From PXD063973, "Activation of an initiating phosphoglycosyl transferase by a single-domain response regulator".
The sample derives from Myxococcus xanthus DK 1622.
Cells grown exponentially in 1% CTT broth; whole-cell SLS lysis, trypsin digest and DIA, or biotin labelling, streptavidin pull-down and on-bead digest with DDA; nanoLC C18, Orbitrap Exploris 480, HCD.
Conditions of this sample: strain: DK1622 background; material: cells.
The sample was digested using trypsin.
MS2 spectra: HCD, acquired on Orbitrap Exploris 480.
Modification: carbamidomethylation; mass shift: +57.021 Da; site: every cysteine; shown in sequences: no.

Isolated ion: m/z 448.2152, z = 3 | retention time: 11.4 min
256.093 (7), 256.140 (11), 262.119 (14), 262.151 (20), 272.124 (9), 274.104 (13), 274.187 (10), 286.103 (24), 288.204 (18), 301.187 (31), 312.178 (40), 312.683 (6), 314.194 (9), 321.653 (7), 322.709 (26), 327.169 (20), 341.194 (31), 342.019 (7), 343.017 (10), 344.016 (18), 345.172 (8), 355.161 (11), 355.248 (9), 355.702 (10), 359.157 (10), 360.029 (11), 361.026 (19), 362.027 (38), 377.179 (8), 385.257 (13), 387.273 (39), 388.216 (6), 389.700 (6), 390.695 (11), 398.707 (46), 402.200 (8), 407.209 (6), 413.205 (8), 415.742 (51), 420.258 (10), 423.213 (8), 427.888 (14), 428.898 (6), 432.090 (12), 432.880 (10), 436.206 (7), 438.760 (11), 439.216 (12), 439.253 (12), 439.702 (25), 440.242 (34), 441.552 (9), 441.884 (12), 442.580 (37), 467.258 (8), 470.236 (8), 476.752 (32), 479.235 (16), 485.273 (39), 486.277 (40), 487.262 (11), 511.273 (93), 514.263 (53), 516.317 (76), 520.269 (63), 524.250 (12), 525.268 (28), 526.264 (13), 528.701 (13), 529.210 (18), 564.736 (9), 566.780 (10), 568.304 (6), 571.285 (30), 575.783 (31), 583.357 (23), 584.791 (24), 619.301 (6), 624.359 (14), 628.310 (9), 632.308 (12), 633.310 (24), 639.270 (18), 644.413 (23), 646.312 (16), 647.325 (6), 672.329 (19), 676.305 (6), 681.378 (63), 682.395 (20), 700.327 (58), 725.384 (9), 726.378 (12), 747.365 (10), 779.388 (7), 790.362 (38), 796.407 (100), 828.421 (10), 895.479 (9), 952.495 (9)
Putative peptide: SSESGVDGLAQHR
Probability correct: 0.99
Modified residues: none
Calculated monoisotopic mass: 1341.6273 Da
Precursor error: -2.6 ppm
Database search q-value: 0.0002
Fragment assignments:
m/z 796.407: y7
m/z 511.273: y4
m/z 520.269: y10++
m/z 681.378: y6
m/z 398.707: y7++
m/z 312.178: y2
m/z 440.242: y3
m/z 476.752: y9++
m/z 575.783: y11-H2O++
m/z 341.194: y6++
m/z 286.103: b3-H2O
m/z 584.791: y11++
m/z 624.359: y5
m/z 274.104: internal-ESG
m/z 256.140: y4++
m/z 359.157: internal-SGVD
m/z 952.495: y9
m/z 272.124: internal-GVD
m/z 895.479: y8
m/z 628.310: y12++
m/z 423.213: y3-NH3
m/z 256.093: internal-ESG-H2O
m/z 779.388: y7-NH3
m/z 619.301: y12-H2O++
m/z 389.700: y7-H2O++
m/z 312.683: y5++